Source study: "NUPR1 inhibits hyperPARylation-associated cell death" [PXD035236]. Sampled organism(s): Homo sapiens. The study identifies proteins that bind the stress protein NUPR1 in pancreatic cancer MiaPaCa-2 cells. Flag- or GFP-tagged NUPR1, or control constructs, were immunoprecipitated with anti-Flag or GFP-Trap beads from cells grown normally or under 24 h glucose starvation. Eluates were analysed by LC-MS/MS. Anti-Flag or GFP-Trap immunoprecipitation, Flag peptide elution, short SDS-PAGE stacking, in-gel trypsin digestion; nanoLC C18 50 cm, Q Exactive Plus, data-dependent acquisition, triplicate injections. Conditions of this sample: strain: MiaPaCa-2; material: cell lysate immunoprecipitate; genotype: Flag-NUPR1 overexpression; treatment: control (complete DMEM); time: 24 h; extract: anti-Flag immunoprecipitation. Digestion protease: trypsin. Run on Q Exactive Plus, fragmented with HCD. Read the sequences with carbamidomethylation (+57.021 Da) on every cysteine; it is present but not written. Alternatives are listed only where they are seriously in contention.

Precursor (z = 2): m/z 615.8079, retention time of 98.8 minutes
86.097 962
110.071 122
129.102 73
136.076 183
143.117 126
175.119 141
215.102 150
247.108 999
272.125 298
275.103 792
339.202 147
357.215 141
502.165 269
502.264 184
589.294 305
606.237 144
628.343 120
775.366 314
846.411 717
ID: VDGIAWSPETR
Est. probability: 0.99
PTMs: none; Formula: C54H83N15O18; Species: Homo sapiens; Observed mass: 1229.601 Da; Stretches of unproven order: V1-D2, P8-T10
Explained peaks: 175.119 y1; 502.264 y4; 589.294 y5; 775.366 y6; 846.411 y7; 215.102 b2; 272.125 b3; 86.097 imm(L/I)